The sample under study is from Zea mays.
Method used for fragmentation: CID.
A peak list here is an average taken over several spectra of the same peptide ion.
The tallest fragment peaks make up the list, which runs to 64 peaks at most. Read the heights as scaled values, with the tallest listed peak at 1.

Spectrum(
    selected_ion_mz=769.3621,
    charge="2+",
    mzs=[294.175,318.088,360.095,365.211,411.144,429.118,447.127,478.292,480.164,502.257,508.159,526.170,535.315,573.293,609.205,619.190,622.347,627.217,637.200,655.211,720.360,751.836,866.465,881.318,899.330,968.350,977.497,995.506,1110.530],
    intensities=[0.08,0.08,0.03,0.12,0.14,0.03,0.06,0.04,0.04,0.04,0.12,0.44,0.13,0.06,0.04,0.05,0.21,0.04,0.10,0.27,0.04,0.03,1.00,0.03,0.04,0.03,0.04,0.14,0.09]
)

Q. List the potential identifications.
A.
1. QPSDDEPFSGLAFK - 0.99

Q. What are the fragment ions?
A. 294.175 -> y2; 365.211 -> y3; 478.292 -> y4; 535.315 -> y5; 622.347 -> y6; 866.465 -> y8; 995.506 -> y9; 1110.530 -> y10; 977.497 -> y9-H2O; 411.144 -> b4-NH3; 526.170 -> b5-NH3; 655.211 -> b6-NH3; 899.330 -> b8-NH3; 318.088 -> internal SDD; 360.095 -> internal DDE; 447.127 -> internal SDDE; 502.257 -> internal PFSGL; 573.293 -> internal PFSGLA

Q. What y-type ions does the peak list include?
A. y2, y3, y4, y5, y6, y8, y9 and y10.

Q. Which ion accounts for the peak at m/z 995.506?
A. Ion y9 is the peak at m/z 995.506: the last 9 residues (EPFSGLAFK), charge 1+.